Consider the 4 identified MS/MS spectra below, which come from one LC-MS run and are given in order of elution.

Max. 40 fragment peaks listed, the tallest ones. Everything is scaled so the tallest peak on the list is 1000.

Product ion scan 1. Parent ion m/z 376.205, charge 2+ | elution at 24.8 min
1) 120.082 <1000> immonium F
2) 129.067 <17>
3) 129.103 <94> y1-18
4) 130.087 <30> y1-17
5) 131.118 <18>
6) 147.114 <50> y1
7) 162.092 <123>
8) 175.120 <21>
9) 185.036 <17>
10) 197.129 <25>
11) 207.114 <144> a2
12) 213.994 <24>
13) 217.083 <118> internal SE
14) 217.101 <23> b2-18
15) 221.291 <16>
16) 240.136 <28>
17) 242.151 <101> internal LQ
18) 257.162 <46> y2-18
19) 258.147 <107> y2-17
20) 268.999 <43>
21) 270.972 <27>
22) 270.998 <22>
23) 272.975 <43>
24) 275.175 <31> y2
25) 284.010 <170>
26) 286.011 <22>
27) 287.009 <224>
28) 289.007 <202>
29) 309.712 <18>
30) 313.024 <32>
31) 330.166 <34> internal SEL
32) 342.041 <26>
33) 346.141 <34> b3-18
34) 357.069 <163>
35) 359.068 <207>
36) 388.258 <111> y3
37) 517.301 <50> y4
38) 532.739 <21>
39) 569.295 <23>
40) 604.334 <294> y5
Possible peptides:
1. FSELQK [99%]
Elemental formula: C34H54N8O11; Calculated monoisotopic mass: 750.3912 Da; Bonds covered: 5 of 5

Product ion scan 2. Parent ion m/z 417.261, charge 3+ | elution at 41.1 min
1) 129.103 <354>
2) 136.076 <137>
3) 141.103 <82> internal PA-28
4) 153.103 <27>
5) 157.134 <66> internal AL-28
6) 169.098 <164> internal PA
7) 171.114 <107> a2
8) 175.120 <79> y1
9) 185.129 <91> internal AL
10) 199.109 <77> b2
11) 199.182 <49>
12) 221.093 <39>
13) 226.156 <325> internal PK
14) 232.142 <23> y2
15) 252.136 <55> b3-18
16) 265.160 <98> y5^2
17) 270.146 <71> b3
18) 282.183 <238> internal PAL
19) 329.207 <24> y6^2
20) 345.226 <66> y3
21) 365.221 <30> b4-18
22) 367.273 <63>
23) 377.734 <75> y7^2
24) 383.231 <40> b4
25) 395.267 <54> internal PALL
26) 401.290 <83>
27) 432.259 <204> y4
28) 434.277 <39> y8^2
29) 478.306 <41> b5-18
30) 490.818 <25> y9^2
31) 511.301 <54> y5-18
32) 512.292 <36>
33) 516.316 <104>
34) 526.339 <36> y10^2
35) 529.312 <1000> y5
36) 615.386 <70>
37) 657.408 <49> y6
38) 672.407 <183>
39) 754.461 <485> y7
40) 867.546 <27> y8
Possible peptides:
1. TPALLPKPSLGR [99%]
Elemental formula: C57H100N16O15; Calculated monoisotopic mass: 1248.7554 Da; Bonds covered: 10 of 11; From protein: Proline-rich protein 14 (PRR14, Q9BWN1); Location: 319-330

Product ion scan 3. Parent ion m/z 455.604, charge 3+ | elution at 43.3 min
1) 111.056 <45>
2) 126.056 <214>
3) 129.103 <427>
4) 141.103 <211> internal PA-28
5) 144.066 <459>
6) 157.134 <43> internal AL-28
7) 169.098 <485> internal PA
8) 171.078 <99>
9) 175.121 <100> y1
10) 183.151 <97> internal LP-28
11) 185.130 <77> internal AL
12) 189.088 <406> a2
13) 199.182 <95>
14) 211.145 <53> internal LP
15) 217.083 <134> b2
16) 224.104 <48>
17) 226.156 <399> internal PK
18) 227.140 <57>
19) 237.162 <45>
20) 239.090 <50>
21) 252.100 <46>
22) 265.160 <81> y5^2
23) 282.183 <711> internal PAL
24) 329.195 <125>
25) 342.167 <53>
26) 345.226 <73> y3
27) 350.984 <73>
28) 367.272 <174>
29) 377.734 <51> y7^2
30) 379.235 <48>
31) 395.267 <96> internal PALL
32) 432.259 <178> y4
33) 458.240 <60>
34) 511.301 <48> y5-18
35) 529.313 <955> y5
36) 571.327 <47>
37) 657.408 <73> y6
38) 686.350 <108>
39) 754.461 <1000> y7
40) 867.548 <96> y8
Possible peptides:
1. N(+0.98)TPALLPKPSLGR [99%]
Elemental formula: C61H105N17O18; Calculated monoisotopic mass: 1363.7824 Da; Bonds covered: 8 of 12; From protein: Proline-rich protein 14 (PRR14, Q9BWN1); Location: 318-330

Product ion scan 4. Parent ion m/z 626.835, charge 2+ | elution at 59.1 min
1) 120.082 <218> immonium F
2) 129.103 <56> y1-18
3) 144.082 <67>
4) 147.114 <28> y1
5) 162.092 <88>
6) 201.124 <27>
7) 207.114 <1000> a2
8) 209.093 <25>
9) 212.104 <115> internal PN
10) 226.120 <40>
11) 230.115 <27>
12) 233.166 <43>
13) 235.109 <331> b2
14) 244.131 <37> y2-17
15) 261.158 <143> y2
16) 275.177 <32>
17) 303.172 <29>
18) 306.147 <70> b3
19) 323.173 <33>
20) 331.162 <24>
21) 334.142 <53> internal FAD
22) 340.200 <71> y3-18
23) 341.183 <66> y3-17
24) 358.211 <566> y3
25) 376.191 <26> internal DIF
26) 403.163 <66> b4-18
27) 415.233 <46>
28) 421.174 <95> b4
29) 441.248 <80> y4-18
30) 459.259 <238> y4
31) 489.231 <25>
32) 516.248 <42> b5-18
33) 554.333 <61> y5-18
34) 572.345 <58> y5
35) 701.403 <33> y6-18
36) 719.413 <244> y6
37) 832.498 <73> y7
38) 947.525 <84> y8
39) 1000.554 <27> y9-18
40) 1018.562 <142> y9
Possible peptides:
1. SFADIFLTPNK [99%]
Elemental formula: C59H89N13O17; Calculated monoisotopic mass: 1251.6499 Da; Bonds covered: 9 of 10; From protein: Proline-rich protein 14 (PRR14, Q9BWN1); Location: 259-269

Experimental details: Sample origin: Homo sapiens. Fragmentation | HCD.